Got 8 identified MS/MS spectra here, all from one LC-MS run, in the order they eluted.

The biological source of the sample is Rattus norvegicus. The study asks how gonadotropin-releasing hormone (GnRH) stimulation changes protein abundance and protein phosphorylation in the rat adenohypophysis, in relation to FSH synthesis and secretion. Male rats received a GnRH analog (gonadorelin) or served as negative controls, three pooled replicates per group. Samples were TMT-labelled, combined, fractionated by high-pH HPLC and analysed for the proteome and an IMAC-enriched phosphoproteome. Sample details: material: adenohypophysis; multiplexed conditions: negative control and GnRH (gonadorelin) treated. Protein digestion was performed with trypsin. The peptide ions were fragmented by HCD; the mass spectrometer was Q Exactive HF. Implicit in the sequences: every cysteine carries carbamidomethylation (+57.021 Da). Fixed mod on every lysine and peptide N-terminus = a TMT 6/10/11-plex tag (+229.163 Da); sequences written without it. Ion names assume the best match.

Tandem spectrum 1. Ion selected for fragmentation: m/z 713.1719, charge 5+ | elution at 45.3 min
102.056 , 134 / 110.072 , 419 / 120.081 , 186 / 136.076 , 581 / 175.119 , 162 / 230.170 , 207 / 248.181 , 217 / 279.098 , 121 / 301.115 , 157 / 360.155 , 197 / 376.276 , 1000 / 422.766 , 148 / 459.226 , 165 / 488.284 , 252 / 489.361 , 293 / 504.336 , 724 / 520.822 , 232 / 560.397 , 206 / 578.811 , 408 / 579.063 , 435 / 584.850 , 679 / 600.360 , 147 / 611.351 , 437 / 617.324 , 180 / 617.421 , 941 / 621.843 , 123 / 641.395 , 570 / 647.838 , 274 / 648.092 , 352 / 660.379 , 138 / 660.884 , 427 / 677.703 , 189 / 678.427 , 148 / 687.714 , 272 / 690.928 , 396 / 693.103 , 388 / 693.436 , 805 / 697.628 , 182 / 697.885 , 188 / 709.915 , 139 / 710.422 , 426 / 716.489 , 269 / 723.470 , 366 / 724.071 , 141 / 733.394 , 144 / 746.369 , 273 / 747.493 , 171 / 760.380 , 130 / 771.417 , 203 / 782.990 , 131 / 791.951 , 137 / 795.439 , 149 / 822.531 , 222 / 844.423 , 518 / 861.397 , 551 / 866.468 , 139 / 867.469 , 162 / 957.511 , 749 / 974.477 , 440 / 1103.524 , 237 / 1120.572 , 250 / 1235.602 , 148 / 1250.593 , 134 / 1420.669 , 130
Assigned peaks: y1 +R (175.12), y4 +ALE (488.28), y5 +E (617.32), y6 +E (746.37), y7 +D (861.40), y8 +L (974.48), y9 +E (1103.52), y10 +F (1250.59), b3++ +KPC (422.77), b5++ +PV (520.82), b6++ +Q (584.85), b7++ +I (641.40), b8++ +V (690.93), b10++ +LA (782.99), b14+++ (687.71), b15+++ +H (733.39), b16+++ +N (771.42), E immonium (102.06), H immonium (110.07), F immonium (120.08), whole tag (230.17)
Matches: {"KPCPVQIVLAHEDDHNFELDEEALER": "very strong"}
PTMs: only the fixed ones
Calculated monoisotopic mass: 3560.7975 Da
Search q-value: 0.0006

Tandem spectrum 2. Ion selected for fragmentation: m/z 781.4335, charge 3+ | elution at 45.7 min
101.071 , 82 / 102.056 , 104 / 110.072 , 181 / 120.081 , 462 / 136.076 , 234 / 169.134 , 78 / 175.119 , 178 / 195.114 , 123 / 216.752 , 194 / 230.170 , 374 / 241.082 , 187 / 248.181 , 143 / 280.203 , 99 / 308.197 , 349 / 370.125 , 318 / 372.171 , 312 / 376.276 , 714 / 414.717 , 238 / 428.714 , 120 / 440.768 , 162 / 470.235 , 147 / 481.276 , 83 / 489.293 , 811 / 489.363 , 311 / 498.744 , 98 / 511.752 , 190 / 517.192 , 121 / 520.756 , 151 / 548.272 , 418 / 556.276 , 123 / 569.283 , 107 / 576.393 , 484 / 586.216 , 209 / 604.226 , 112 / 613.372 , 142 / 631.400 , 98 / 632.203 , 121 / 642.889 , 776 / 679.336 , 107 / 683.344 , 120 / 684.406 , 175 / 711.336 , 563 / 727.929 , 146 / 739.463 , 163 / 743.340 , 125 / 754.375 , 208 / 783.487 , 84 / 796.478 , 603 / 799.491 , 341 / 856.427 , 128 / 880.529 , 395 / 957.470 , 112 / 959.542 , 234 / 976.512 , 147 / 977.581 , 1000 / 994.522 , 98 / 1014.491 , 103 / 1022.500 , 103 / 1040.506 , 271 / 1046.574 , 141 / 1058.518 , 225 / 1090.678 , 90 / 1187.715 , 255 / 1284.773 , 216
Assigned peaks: y1 +R (175.12), y5 (613.37), y6 +A (684.41), y7 +V (783.49), y8 +P (880.53), y8++ (440.77), y9 +P (977.58), y9++ (489.29), y10 +L (1090.68), y11 +P (1187.72), y12 +P (1284.77), y12++ (642.89), b2 +NH (481.28), b4 +M[Oxidation]D (743.34), b4++ (372.17), b5 +I (856.43), b5++ (428.71), b6 +T (957.47), b7 +T (1058.52), b4-CH4SO (679.34), b6-H2O++ (470.24), b7-CH4SO (994.52), b7-H2O (1040.51), b7-H2O++ (520.76), b8-H2O++ (569.28), int. PP (195.11), int. PPL (308.20), E immonium (102.06), H immonium (110.07), whole tag (230.17)
Matches: {"NHM[Oxidation]DITTPPLPPVAPEVLR": "very strong"}
PTMs: oxidation on M3
Calculated monoisotopic mass: 2341.2667 Da
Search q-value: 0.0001

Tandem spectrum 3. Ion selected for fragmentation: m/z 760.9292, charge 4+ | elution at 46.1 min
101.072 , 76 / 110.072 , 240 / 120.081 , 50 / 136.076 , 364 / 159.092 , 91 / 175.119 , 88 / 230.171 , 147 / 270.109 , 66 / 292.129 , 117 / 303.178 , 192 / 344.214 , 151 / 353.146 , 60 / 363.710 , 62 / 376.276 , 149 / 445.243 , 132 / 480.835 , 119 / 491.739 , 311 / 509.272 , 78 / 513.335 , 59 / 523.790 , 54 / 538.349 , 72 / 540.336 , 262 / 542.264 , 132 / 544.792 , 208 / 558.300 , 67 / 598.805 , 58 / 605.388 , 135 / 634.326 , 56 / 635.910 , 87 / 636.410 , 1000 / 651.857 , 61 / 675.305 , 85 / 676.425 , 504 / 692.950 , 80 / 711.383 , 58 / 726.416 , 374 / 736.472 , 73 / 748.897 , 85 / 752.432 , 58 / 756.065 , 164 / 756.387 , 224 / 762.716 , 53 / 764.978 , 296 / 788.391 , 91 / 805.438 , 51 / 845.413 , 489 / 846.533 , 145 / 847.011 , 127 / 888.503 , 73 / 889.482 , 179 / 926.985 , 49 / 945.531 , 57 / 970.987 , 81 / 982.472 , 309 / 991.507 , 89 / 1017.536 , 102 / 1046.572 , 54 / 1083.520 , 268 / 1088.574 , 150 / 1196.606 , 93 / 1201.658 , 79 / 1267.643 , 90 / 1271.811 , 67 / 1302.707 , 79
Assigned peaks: y1 +K (376.28), y4++ +INK (480.84), y5++ +D (538.35), y7 +PV (1271.81), y7++ (636.41), y8++ +I (692.95), y9++ +S (736.47), y10++ +G (764.98), b3 +VYL (605.39), b4 +A (676.43), b6 +PD (888.50), b7 +G (945.53), b8 +T (1046.57), int. PDG (270.11), int. YLAP (445.24), Y immonium (136.08), whole tag (230.17)
Matches: {"VYLAPDGTSSEYGSIPVDINKK": "very strong"}
PTMs: only the fixed ones
Calculated monoisotopic mass: 3039.6737 Da
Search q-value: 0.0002

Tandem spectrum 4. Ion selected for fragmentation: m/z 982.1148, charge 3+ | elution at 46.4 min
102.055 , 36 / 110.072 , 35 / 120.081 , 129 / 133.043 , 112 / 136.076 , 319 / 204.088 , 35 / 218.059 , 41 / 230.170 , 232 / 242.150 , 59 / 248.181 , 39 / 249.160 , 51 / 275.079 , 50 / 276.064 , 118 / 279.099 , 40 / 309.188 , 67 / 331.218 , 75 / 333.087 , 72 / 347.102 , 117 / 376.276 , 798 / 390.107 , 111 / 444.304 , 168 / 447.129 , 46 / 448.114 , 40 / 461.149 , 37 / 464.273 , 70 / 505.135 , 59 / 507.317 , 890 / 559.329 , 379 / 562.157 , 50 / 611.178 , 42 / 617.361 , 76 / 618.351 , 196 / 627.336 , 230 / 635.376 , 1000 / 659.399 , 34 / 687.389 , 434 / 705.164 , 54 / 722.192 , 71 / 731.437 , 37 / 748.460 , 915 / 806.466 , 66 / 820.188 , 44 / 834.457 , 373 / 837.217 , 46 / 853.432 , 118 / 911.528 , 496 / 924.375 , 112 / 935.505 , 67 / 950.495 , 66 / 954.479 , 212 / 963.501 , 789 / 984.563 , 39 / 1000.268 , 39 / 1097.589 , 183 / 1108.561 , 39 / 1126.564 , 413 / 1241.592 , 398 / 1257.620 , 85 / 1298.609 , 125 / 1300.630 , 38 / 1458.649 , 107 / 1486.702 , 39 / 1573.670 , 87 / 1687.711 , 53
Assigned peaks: y1 +K (376.28), y2 +M (507.32), y3 +Q (635.38), y4 +L (748.46), y5 +Y (911.53), y7 +DA (1097.59), y8 +C (1257.62), y10 +DN (1486.70), b1 +T (331.22), b2 +I (444.30), b3 +D (559.33), b4 +Q (687.39), b5 +F (834.46), b6 +E (963.50), b7 +Y (1126.56), b8 +D (1241.59), b9 +G (1298.61), b10 +C (1458.65), b11 +D (1573.67), b12 +N (1687.71), y3-H2O (617.36), y3-NH3 (618.35), y4-NH3 (731.44), b7-H2O (1108.56), a5 (806.47), a6 (935.51), int. GC (218.06), int. LQ (242.15), int. CD (276.06), int. YD (279.10), int. DGC (333.09), int. CDA (347.10), int. CDN (390.11), int. GCDN (447.13), int. DGCD (448.11), int. NCDA (461.15), int. DNCD (505.14), E immonium (102.06), F immonium (120.08), C(cam) immonium (133.04), Y immonium (136.08), whole tag (230.17)
Matches: {"TIDQFEYDGCDNCDAYLQMK": "very strong"}
PTMs: only the fixed ones
Calculated monoisotopic mass: 2943.3131 Da
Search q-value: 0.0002

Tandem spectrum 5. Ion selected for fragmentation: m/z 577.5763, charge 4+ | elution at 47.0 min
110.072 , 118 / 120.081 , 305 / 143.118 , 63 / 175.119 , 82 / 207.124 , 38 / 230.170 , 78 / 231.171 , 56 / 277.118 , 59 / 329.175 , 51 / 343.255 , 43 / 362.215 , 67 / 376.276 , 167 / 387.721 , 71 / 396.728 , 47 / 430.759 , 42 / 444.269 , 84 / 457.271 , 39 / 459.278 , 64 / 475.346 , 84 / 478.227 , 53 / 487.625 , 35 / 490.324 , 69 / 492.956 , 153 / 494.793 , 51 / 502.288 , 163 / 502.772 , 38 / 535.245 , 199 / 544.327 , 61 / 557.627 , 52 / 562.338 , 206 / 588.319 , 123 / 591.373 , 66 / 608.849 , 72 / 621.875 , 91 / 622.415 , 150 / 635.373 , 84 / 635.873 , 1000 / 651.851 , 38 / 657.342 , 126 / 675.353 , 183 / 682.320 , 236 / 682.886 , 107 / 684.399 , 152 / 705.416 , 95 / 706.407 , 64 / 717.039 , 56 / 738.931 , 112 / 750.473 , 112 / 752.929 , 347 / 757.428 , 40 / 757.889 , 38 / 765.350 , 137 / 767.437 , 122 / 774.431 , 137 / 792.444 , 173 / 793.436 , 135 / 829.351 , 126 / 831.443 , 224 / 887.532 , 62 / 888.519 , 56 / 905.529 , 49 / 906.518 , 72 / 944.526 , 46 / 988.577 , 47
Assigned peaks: y1 +K (376.28), y2 +V (475.35), y3 +F (622.42), y4 +Q (750.47), y5 +H (887.53), y5++ (444.27), y6 +T (988.58), y6++ (494.79), y7++ +V (544.33), y8++ +E (608.85), y10++ +IF (738.93), y10+++ (492.96), y11++ +G (767.44), b2 +TQ (459.28), b3 +E (588.32), b4 +S (675.35), b6 +VG (831.44), b7 +I (944.53), b4-H2O (657.34), H immonium (110.07), F immonium (120.08), whole tag (230.17)
Matches: {"TQESVGIFEVTHQFVK": "very strong"}
PTMs: only the fixed ones
Calculated monoisotopic mass: 2306.2676 Da
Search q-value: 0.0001

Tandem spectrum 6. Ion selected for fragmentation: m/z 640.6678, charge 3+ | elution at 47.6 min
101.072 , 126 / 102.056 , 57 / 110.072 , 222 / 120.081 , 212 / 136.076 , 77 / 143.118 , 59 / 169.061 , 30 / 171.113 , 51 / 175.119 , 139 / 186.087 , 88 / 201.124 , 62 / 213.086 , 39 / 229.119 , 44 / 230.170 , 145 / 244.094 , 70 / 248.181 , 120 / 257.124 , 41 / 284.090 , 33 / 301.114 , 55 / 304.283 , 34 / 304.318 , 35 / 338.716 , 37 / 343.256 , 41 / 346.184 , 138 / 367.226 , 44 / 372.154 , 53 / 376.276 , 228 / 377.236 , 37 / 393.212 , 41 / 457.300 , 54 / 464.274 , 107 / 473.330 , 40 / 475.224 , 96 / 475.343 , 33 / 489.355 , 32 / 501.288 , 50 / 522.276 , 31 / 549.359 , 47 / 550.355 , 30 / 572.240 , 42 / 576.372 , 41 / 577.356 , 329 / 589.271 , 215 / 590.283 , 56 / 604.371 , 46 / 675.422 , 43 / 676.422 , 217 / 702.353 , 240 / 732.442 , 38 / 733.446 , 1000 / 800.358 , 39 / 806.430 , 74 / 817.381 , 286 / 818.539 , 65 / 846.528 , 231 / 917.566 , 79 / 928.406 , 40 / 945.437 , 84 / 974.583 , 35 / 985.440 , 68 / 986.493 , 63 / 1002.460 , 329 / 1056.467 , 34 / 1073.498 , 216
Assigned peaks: y1 +R (175.12), b1 +L (343.26), b2 +N (457.30), b3 +F (604.37), b5 +SD (806.43), a3 (576.37), Q immonium (101.07), F immonium (120.08), whole tag (230.17)
Matches: {"LNFSDQPDLAQWTR": "strong"}
PTMs: only the fixed ones
Calculated monoisotopic mass: 1918.9740 Da
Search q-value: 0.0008

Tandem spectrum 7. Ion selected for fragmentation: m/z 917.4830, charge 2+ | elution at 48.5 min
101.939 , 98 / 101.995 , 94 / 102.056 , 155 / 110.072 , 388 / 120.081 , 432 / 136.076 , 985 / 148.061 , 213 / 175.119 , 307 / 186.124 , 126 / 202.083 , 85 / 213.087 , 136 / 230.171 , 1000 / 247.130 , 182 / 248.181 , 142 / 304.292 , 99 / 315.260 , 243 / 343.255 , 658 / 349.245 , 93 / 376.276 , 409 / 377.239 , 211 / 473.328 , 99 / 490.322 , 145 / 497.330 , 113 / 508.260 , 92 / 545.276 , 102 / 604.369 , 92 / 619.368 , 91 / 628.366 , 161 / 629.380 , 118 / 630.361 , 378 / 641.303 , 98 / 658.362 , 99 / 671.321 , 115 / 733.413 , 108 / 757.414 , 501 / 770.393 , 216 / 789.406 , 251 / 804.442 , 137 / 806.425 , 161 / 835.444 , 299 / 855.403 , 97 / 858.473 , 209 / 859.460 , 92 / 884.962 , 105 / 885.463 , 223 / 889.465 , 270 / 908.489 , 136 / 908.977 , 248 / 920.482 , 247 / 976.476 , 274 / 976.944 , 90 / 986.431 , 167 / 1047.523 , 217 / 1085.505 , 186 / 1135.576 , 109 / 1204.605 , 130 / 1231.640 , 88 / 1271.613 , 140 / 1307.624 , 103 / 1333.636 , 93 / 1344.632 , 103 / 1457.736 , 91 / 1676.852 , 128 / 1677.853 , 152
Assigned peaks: y1 +R (175.12), y5 (630.36), y7 +LD (858.47), y11 (1344.63), y12 +L (1457.74), b1 +F (377.24), b2 +L (490.32), b3 +N (604.37), b4 +E (733.41), b6 +QD (976.48), b8 +LD (1204.61), b9 +E (1333.64), a1 (349.25), parent-H2O++ (908.49), parent-NH3++ (908.98), E immonium (102.06), F immonium (120.08), whole tag (230.17)
Matches: {"FLNEQDLDELVNR": "very strong"}
PTMs: only the fixed ones
Calculated monoisotopic mass: 1832.9471 Da
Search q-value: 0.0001

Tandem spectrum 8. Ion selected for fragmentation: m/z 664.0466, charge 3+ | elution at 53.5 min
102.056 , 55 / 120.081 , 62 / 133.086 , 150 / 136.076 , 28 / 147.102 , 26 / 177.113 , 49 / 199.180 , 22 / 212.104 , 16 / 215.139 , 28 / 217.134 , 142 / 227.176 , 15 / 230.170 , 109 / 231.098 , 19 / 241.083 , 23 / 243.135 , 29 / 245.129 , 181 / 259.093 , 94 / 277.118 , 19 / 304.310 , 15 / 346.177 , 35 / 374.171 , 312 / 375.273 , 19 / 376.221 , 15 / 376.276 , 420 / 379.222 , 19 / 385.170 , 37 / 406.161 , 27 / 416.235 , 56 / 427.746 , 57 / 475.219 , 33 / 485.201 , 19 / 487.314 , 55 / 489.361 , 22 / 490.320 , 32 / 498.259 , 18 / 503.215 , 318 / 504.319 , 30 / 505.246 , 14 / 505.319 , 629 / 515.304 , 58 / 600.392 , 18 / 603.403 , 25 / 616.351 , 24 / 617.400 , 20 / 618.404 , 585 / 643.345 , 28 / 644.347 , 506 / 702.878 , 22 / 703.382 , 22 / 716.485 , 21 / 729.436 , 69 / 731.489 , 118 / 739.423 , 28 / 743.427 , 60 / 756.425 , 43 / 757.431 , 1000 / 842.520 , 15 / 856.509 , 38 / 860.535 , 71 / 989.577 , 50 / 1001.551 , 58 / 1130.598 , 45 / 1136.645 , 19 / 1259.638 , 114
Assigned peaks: y1 +K (376.28), y2 +E (505.32), y3 +L (618.40), y4 +I (731.49), y5 +E (860.54), y6 +E (989.58), y7 +F (1136.65), b2 +AD (416.24), b3 +V (515.30), b4 +E (644.35), b5 +I (757.43), b7 +PF (1001.55), b8 +E (1130.60), b9 +E (1259.64), y3-H2O (600.39), y5-H2O (842.52), b5-H2O (739.42), a3 (487.31), a4 (616.35), a5 (729.44), int. IL-CO (199.18), int. EI-CO (215.14), int. PF-CO (217.13), int. IL (227.18), int. EE-CO (231.10), int. EE-H2O (241.08), int. EI (243.14), int. PF (245.13), int. EE (259.09), int. FE (277.12), int. PFE (374.17), int. FEE (406.16), int. PFEE (503.22), E immonium (102.06), F immonium (120.08), whole tag (230.17)
Matches: {"ADVEIPFEEILEK": "very strong"}
PTMs: only the fixed ones
Calculated monoisotopic mass: 1989.1076 Da
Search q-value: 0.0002